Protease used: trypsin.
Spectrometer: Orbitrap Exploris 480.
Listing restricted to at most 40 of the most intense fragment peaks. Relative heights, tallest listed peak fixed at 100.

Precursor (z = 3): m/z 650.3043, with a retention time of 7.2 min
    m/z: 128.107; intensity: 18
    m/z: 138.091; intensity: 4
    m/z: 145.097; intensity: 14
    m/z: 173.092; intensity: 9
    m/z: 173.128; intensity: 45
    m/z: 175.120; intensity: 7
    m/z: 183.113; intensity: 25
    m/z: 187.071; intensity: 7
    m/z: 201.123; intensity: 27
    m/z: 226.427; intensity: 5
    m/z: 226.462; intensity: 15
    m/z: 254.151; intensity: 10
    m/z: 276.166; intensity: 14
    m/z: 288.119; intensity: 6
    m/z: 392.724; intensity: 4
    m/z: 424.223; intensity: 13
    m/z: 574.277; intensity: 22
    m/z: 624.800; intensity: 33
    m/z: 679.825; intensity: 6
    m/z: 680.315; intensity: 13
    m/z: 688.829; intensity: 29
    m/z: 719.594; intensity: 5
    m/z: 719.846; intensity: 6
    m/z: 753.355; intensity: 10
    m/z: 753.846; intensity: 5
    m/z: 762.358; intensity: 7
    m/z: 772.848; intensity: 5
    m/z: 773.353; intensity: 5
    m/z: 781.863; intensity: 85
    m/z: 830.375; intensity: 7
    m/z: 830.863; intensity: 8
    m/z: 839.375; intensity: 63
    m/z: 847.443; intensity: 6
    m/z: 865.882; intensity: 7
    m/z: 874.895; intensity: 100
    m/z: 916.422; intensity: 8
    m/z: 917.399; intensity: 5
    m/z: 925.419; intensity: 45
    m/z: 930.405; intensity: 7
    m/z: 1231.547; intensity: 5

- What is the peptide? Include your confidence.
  {"VTADGEQTGQDAERTNTR": "very strong, 99%"}

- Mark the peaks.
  {"175.120": "y_1", "276.166": "y_2", "847.443": "y_7", "424.223": "y_7(2+)", "574.277": "y_10(2+)", "624.800": "y_11(2+)", "688.829": "y_12(2+)", "753.355": "y_13(2+)", "781.863": "y_14(2+)", "839.375": "y_15(2+)", "874.895": "y_16(2+)", "925.419": "y_17(2+)", "201.123": "b_2", "679.825": "y_12-H2O(2+)", "680.315": "y_12-NH3(2+)", "773.353": "y_14-NH3(2+)", "830.375": "y_15-H2O(2+)", "830.863": "y_15-NH3(2+)", "865.882": "y_16-H2O(2+)", "916.422": "y_17-H2O(2+)", "183.113": "b_2-H2O", "254.151": "b_3-H2O", "173.128": "a_2", "145.097": "int TA-CO", "173.092": "int TA", "187.071": "int AD", "288.119": "int TAD"}